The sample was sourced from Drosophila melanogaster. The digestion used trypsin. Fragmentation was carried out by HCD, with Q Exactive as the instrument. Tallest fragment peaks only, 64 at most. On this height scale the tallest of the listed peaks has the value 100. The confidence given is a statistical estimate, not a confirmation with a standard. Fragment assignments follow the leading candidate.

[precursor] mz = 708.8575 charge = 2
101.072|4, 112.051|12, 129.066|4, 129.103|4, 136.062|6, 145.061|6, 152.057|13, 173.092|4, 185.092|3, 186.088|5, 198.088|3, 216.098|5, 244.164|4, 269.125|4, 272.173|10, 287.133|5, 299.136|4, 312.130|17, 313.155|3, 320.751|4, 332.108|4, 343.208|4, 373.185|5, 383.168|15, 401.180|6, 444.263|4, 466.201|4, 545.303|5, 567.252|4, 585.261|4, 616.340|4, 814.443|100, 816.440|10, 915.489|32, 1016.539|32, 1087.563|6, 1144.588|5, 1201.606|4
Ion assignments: y2 +PR 272.173, y3 +A 343.208, y4 +T 444.263, y5 +T 545.303, y6 +A 616.340, y8 +PT 814.443, y9 +T 915.489, y10 +T 1016.539, y11 +A 1087.563, y12 +G 1144.588, y13 +G 1201.606, b2 +SG 145.061, b3 +A 216.098, b6 +GGA 401.180, b3-H2O 198.088, b5-H2O 312.130, b6-H2O 383.168, b8-H2O 585.261, a6 373.185, int(GA-CO) 101.072, int(GA) 129.066, int(AT) 173.092, int(GAG) 186.088, int(GGAT) 287.133
Candidate: SGAGGATTPTATTAPR (confidence 0.99)
Modifications: none
Molecular formula: C57H97N19O23
Calculated monoisotopic mass: 1415.7005 Da
Precursor error: -0.0 ppm
Explained intensity: 78%
Bonds covered: 12 of 15
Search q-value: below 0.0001
Protein match: SD05972p1 (Hel89B-RB, J9XXX0)